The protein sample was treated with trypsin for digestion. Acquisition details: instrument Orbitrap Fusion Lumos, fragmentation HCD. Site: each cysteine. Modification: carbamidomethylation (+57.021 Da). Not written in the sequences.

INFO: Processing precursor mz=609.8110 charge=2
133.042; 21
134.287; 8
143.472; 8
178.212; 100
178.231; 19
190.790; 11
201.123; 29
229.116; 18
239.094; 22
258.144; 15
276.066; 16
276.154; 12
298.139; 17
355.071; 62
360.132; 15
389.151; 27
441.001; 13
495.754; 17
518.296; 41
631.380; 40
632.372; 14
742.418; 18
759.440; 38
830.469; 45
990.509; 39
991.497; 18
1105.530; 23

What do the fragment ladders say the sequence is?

For precursor m/z 609.8110 and charge 2+: neutral mass 1217.607 Da.

The y-ion series, read from the C-terminus, with a start of 19.018 (water plus a proton):
y2 276.154: +257.136 = perhaps A + W, or E + K, or R + T (order unknown)
y 518.296: +242.142 = perhaps E + L/I, or K + N (order unknown)
y 631.380: +113.084 = L/I
y 759.440: +128.060 = Q
y 830.469: +71.029 = A
y 990.509: +160.040 = C(+57.02)
y 1105.530: +115.021 = D
Step from the final y ion to the whole peptide (MH+): 113.08 = L/I

b series, N-terminal end first, starting from the mass of a proton (1.007):
b2 229.116: +228.109 = perhaps D + L/I, or E + V, or M + P (order unknown)
b3 389.151: +160.035 = C(+57.02)

Combined: LDCAQL[gap 242.142][gap 257.136]. These steps give only the mass of each gap. Each L may be isoleucine.

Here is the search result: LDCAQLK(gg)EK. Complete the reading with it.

The gap of 242.142 is K(gg), calculated 242.138.
The gap of 257.136 is EK, calculated 257.138.
The whole peptide comes to 1217.607 Da, against 1217.607 measured.

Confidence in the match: confident, 99%
Peak labels: y2 = 276.154; y3 = 518.296; y4 = 631.380; y5 = 759.440; y6 = 830.469; y7 = 990.509; y7++ = 495.754; y8 = 1105.530; b2 = 229.116; b3 = 389.151; y2-H2O = 258.144; y5-NH3 = 742.418; a2 = 201.123; int. DC = 276.066; int. CAQ = 360.132; Imm-C(cam) = 133.042